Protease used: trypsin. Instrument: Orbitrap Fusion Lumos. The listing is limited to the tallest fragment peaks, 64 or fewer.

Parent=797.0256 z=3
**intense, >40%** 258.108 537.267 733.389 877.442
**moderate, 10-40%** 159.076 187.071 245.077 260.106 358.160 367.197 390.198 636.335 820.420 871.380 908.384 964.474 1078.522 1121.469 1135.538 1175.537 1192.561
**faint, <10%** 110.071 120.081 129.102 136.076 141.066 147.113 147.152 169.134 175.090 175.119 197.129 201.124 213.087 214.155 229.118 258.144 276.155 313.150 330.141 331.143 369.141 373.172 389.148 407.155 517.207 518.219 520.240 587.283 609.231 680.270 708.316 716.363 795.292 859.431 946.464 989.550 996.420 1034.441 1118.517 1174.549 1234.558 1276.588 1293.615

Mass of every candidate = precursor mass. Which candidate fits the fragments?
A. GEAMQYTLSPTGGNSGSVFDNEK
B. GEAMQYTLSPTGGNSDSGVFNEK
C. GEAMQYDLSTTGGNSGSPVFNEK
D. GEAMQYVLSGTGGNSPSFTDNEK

C = GEAMQYDLSTTGGNSGSPVFNEK. Matched ions (b and y): 8 for A, 10 for B, 21 for C and 8 for D.

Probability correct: 99%
Explained peaks: immonium F at 120.081, y(1)-H2O at 129.102, immonium Y at 136.076, y(1) at 147.113, a(2) at 159.076, internal PV-CO at 169.134, b(2) at 187.071, internal PV at 197.129, internal LS at 201.124, internal DL at 229.118, b(3) at 258.108, y(2)-H2O at 258.144, internal MQ at 260.106, y(2) at 276.155, internal TGGN at 330.141, internal AMQ at 331.143, y(6)++ at 367.197, y(3)-NH3 at 373.172, b(4) at 389.148, y(3) at 390.198, internal QYD at 407.155, b(5) at 517.207, y(4)-NH3 at 520.240, y(4) at 537.267, internal PVFNE at 587.283, y(5) at 636.335, b(6) at 680.270, y(6)-NH3 at 716.363, y(6) at 733.389, b(7) at 795.292, y(7) at 820.420, y(8)-H2O at 859.431, y(8) at 877.442, b(8) at 908.384, y(9)-H2O at 946.464, y(9) at 964.474, y(10) at 1078.522, y(11)-NH3 at 1118.517, y(11) at 1135.538, y(12)-H2O at 1174.549, y(12)-NH3 at 1175.537, y(12) at 1192.561, y(13)-NH3 at 1276.588, y(13) at 1293.615